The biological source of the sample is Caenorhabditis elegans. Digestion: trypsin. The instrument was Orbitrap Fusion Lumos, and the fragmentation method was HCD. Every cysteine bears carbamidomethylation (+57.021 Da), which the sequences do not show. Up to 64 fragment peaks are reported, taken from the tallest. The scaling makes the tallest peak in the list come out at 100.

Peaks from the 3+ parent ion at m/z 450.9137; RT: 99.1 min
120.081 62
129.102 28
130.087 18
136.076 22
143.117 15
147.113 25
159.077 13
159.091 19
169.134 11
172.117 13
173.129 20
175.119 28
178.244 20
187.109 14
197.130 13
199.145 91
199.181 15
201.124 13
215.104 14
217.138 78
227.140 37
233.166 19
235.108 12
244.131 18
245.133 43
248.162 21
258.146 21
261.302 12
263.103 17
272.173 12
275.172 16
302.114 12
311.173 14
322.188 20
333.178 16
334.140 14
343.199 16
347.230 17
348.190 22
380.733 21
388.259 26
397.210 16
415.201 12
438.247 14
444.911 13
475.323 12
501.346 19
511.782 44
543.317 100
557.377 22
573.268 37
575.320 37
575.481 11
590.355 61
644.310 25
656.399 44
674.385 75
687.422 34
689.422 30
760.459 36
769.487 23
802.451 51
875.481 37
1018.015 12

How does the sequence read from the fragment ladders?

Precursor record: m/z 450.9137 | charge 3+ | neutral mass 1349.719 Da.

y ions: C-terminus first, starting mass water plus a proton (19.018):
y1 147.113: +128.095 = K
y2 248.162: +101.049 = T
y3 347.230: +99.068 = V
y4 475.323: +128.093 = K
y5 590.355: +115.032 = D
y6 689.422: +99.067 = V
y7 760.459: +71.037 = A
y8 875.481: +115.022 = D
MH+ - last y ion: 475.25 = unidentified residues

That gives <gap 475.25>DAVDKVTK; these steps do not settle the rest.

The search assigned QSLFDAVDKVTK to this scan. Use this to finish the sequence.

- QSLF: calculated 475.243, observed 475.25
The peptide's calculated mass is 1349.719 Da.

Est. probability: 0.99
Peak assignments:
imm F 120.08
y1-H2O+ 129.10
y1-NH3+ 130.09
y1+ 147.11
y2+ 248.16
b3-H2O+ 311.17
internal FDA 334.14
internal VDK 343.20
y3+ 347.23
internal SLF 348.19
y7++ 380.73
y8++ 438.25
parent-H2O+++ 444.91
y4+ 475.32
y9++ 511.78
b5-H2O+ 573.27
y5+ 590.36
b6-H2O+ 644.31
y6+ 689.42
y7+ 760.46
y8+ 875.48